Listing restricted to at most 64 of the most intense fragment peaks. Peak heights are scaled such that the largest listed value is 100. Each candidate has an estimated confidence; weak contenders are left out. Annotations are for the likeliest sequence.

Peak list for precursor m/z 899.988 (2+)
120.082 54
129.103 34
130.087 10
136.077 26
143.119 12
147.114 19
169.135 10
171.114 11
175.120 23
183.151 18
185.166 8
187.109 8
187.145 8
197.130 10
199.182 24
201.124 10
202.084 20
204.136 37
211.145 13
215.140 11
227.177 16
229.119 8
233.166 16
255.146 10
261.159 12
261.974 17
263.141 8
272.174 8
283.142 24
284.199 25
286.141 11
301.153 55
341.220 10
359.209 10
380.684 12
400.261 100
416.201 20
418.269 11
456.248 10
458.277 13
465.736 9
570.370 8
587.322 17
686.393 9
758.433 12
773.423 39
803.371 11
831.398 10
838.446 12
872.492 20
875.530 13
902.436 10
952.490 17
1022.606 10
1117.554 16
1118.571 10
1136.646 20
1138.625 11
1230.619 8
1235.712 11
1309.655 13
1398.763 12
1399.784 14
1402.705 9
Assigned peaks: 129.103 y1-H2O; 130.087 y1-NH3; 147.114 y1; 187.109 y2-NH3; 199.182 a2; 204.136 y2; 227.177 b2; 284.199 b3; 286.141 LGD internal; 341.220 LGLG internal; 400.261 y4; 570.370 y6; 758.433 y8; 1117.554 y11; 1230.619 y12; 1402.705 y14
Shortlist:
- ILGLGDLGC(pam)QGMGIPVGK: 70%
- anything else: 30%

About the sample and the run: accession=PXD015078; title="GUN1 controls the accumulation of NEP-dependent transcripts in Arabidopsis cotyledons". The sample comes from Arabidopsis thaliana. Conditions of this sample: strain: Col-0; genotype: wild type; material: seedlings (cotyledons); treatment: lincomycin; time: 6 days after sowing; extract: soluble protein fraction. Proteolytic enzyme: trypsin. Spectrometer: Q Exactive.